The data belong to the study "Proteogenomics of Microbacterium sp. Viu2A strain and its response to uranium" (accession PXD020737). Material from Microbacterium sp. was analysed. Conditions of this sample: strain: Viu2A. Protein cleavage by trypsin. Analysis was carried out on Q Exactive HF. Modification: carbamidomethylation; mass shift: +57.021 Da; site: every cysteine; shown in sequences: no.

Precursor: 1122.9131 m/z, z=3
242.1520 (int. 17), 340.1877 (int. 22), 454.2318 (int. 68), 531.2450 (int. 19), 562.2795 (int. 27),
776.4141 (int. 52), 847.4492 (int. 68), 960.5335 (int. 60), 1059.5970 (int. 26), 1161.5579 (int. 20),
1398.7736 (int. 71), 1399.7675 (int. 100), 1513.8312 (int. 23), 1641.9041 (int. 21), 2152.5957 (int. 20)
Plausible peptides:
#1 TGSGEVTAADISAPAGVEIQNPELVIATLNETAK [0.60]
Measured neutral mass: 3365.717 Da
Assignments: 340.1877: int(PEL); 454.2318: int(NPEL); 531.2450: b6; 562.2795: y5; 776.4141: y7; 847.4492: y8; 960.5335: y9; 1059.5970: y10; 1398.7736: y13; 1399.7675: y13 13C